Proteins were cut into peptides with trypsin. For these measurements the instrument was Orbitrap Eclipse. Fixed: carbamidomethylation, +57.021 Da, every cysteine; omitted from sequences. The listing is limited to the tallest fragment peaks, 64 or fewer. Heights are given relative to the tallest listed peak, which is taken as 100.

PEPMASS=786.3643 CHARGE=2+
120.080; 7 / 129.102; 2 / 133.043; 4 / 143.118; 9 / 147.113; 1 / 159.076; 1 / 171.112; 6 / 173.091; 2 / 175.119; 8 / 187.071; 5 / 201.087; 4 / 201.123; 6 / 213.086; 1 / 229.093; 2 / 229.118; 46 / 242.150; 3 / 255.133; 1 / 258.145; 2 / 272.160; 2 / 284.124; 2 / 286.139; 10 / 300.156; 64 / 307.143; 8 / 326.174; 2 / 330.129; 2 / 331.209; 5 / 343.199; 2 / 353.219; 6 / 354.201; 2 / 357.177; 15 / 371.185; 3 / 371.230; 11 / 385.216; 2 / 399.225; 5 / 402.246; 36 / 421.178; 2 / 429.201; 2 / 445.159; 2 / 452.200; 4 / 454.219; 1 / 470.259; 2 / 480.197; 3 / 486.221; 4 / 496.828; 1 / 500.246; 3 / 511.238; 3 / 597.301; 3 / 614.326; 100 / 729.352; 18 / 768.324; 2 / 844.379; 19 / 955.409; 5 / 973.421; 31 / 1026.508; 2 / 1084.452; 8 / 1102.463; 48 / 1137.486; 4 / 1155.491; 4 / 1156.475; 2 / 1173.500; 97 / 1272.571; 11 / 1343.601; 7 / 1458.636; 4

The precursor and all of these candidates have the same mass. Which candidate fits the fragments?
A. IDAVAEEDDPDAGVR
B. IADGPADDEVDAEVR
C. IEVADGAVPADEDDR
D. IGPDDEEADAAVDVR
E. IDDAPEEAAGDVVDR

IDAVAEEDDPDAGVR (A).

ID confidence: almost certain
Identified fragments:
internal-AV-CO	143.118
internal-DA-CO	159.076
internal-AV	171.112
internal-AE-CO	173.091
y1	175.119
internal-DA	187.071
internal-AE	201.087
a2	201.123
internal-DP	213.086
b2	229.118
internal-AVA	242.150
a3	272.160
internal-PDA	284.124
internal-DAV	286.139
b3	300.156
internal-AEE	330.129
y3	331.209
internal-DAVA	357.177
a4	371.230
y4-NH3	385.216
b4	399.225
y4	402.246
internal-VAEE	429.201
internal-AEED	445.159
b5	470.259
y5-NH3	500.246
y6-NH3	597.301
y6	614.326
y7	729.352
y8	844.379
y9-H2O	955.409
y9	973.421
y10-H2O	1084.452
y10	1102.463
y11-H2O	1155.491
y11-NH3	1156.475
y11	1173.500
y12	1272.571
y13	1343.601
y14	1458.636